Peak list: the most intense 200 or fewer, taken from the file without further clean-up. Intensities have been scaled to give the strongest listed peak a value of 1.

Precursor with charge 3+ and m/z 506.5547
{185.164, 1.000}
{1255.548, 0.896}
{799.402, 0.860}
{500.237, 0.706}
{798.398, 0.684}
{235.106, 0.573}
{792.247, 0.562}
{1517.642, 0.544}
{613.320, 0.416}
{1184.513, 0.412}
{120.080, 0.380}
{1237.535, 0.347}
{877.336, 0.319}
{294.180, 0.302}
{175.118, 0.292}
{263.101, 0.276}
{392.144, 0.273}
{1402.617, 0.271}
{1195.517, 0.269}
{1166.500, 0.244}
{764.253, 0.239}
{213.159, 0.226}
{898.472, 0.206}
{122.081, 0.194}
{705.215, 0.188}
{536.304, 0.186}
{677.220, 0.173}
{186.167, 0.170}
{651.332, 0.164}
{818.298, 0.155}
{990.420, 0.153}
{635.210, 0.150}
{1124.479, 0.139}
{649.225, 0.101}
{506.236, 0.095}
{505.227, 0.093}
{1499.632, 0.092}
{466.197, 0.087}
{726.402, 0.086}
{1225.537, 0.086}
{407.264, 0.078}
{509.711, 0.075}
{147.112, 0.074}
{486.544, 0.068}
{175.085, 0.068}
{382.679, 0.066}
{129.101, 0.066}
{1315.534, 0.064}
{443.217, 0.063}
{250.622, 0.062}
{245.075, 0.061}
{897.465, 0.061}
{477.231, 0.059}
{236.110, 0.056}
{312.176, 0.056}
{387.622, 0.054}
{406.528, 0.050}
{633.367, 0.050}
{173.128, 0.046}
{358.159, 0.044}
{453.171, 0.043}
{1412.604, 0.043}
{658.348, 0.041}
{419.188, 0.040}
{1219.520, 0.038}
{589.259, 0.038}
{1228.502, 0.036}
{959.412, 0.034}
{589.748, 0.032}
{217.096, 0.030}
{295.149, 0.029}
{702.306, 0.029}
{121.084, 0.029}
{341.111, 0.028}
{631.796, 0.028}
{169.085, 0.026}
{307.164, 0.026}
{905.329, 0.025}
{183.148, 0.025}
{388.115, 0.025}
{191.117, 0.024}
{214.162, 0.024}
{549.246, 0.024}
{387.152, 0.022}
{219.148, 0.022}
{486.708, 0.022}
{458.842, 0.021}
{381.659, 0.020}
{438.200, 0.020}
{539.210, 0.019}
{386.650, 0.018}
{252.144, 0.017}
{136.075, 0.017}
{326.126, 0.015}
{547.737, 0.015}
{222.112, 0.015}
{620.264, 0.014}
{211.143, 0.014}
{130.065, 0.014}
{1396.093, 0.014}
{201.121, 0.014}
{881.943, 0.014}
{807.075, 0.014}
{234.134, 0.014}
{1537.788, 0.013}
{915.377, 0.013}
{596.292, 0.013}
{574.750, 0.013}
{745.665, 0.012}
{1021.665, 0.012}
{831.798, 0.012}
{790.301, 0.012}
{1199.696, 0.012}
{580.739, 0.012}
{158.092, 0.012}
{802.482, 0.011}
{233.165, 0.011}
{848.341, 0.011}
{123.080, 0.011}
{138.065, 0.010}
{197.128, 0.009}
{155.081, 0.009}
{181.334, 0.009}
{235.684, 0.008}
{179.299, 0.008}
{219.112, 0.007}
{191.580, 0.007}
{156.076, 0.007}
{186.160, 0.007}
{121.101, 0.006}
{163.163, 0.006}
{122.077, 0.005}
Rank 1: DFASGFELLGMHR with a calcium ion in place of two protons (+37.947 Da) (unlocalised)
Assignment confidence: 0.90
Observed mass: 1516.642 Da
Assignments: 175.12 y1 +R | 312.18 y2 +H | 443.22 y3 +M | 222.11 y3++ | 500.24 y4 +G | 250.62 y4++ | 613.32 y5 +L | 307.16 y5++ | 726.40 y6 +L | 549.25 y9++ +GFE[Cation:Ca] | 1184.51 y10 +S | 1255.55 y11 +A | 419.19 y11+++ | 1402.62 y12 +F | 263.10 b2 +DF | 792.25 b7 | 905.33 b8 +L | 158.09 y1-NH3 | 295.15 y2-NH3 | 596.29 y5-NH3 | 1166.50 y10-H2O | 1237.54 y11-H2O | 235.11 a2 | 764.25 a7 | 877.34 a8 | 1517.64 precursor | 326.13 internal-GMH | 120.08 immonium F | 121.08 immonium F iso1 | 236.11 a2 iso1

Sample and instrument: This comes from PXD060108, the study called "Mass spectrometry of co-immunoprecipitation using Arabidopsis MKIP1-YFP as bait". Species sampled: Arabidopsis thaliana. Sample details: strain: Col-0; extract: anti-YFP co-immunoprecipitate. The protein sample was treated with trypsin for digestion. The peptides were measured on Q Exactive. Where isotope peaks gave a fragment's charge, it was converted to its singly charged m/z.